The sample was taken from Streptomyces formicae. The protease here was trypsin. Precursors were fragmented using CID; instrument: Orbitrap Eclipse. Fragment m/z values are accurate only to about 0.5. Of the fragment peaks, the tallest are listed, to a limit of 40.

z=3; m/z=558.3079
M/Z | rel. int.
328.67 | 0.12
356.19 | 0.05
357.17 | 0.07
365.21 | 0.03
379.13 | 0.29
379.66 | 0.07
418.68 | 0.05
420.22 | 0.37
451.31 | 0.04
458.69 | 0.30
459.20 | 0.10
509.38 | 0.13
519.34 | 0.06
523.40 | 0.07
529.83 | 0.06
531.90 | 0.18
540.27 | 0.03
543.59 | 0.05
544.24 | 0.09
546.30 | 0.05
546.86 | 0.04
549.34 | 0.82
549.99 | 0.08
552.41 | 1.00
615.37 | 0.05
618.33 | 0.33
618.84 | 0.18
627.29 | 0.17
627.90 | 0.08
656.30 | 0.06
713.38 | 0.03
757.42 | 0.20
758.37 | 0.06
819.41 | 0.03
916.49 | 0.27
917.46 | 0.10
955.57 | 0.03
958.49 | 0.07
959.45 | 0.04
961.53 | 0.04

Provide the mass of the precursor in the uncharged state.
The calculation (m/z − 1.00728) × 3 returns 1671.902 Da.

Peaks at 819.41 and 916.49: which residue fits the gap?
The gap equals 97.08 and corresponds to proline (P), which has a residue mass of 97.05.

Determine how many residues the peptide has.
14 residues in total.

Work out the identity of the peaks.
y6 (544.24), y7 +A (615.37), y9 +GF (819.41), y10 +P (916.49), y10^2+ (458.69), y11^2+ +T (509.38), y13^2+ +VH (627.29), b1 +(+304.21)-D (420.22), b2 +V (519.34), b3 +H (656.30), b3^2+ (328.67), b4 +T (757.42), b4^2+ (379.13), b7^2+ +PGF (529.83), y13-H2O^2+ (618.33), p-H2O^3+ (552.41), b4 isotope (758.37), y10 isotope (917.46)

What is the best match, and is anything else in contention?
(+304.21)-DVHTPGFAGAVAAR (firm, 99%)

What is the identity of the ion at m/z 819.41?
The m/z 819.41 peak is y9, meaning the last 9 residues (GFAGAVAAR), charge 1+.